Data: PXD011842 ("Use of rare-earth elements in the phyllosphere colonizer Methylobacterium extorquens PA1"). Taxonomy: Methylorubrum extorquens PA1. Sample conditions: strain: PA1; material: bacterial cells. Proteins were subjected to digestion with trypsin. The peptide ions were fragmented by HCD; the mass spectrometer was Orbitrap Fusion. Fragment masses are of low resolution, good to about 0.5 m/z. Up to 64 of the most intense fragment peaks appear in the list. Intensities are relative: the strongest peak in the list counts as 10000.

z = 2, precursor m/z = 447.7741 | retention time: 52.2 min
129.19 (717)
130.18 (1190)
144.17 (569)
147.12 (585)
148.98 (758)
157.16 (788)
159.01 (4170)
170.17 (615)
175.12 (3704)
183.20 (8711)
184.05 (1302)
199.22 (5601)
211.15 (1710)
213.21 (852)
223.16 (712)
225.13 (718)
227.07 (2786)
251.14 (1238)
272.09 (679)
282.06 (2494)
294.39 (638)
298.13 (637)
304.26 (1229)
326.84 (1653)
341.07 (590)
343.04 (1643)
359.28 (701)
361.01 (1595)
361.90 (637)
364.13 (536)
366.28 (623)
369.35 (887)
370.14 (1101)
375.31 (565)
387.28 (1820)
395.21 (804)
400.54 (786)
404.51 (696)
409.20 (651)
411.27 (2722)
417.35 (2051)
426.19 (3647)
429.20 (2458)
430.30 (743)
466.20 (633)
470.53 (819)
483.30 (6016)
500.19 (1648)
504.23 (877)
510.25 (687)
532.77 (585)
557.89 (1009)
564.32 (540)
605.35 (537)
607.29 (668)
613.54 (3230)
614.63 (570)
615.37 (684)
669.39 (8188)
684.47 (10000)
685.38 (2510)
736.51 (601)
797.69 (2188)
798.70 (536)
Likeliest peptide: PIALLPDR
Probability correct: 0.99
Calculated monoisotopic mass: 893.5335 Da
Precursor error: +0.2 ppm
Matched intensity: 40%
Cleavages seen: 7 of 7
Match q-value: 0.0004
Order not fixed by the main ion series: none
Identified fragments: 157.16 = y1-H2O+, 175.12 = y1+, 183.20 = a2+, 211.15 = b2+, 272.09 = y2-H2O+, 282.06 = b3+, 343.04 = y6++, 370.14 = y3-NH3+, 387.28 = y3+, 395.21 = b4+, 500.19 = y4+, 605.35 = b6+, 613.54 = y5+, 614.63 = y5+ iso1, 684.47 = y6+, 685.38 = y6+ iso1, 797.69 = y7+, 798.70 = y7+ iso1